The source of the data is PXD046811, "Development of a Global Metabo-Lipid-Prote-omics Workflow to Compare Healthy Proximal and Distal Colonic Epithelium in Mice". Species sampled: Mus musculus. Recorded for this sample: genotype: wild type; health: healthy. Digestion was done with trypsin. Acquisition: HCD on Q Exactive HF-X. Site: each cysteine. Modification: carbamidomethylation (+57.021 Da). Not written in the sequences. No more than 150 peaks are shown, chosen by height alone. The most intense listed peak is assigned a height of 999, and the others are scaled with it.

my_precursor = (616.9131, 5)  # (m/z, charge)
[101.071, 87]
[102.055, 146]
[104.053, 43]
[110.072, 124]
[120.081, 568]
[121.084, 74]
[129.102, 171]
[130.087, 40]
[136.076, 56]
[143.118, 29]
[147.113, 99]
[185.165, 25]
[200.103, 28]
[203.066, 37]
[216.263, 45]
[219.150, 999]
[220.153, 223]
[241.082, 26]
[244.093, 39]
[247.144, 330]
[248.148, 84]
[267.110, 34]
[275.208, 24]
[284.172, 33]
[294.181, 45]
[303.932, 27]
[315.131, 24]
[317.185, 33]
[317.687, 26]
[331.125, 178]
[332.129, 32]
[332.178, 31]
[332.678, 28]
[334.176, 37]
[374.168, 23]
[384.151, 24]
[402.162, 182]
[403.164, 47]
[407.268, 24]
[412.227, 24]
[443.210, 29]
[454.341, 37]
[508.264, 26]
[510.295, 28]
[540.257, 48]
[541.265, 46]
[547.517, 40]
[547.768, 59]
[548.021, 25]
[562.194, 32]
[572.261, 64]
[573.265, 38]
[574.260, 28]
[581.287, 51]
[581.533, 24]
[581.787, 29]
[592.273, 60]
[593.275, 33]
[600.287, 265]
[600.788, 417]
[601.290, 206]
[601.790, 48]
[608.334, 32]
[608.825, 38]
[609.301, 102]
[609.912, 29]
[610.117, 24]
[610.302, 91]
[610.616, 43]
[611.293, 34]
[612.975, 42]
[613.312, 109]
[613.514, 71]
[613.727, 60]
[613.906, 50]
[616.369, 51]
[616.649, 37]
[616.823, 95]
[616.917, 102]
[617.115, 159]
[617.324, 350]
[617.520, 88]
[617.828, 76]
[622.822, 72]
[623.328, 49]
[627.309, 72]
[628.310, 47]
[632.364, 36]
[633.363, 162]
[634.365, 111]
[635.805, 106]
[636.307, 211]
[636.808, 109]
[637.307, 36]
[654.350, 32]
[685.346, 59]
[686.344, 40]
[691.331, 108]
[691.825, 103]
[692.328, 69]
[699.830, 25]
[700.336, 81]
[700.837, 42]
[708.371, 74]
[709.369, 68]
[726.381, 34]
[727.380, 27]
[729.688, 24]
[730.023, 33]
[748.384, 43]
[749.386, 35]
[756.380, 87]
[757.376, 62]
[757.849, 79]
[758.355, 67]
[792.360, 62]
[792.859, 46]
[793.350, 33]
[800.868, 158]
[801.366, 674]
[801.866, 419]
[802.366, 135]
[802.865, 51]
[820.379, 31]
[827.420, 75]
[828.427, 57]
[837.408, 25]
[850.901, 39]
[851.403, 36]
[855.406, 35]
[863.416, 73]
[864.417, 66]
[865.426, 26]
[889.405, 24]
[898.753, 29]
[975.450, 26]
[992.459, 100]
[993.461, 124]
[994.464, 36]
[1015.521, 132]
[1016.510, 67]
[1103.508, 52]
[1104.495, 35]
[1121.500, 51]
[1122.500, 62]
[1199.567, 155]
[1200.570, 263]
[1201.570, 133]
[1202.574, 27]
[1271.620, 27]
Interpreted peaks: E immonium (102.055); H immonium (110.072); y1-H2O (129.102); y1-NH3 (130.087); Y immonium (136.076); y1 (147.113); b2 (267.110); y2 (275.208); y15^3+ (612.975); parent-H2O^5+ (613.312); parent-NH3^5+ (613.514); parent^5+ (616.917); parent^5+ isotope (617.115); b11^2+ (622.822); b11^2+ isotope (623.328); y5 (632.364); b19^3+ (729.688); b19^3+ isotope (730.023); y12^2+ (756.380); b22^3+ (855.406)
Possible identities:
1. HEVLKENGVTHPIDYHTTDYVDEIKK, probability 90%
Mods: none
Molecular formula: C137H210N36O45
Calculated mass: 3079.5251 Da
Cleavages seen: 8 of 25
Source protein: Synaptic vesicle membrane protein VAT-1 homolog (Vat1, Q62465)
Organism: Mus musculus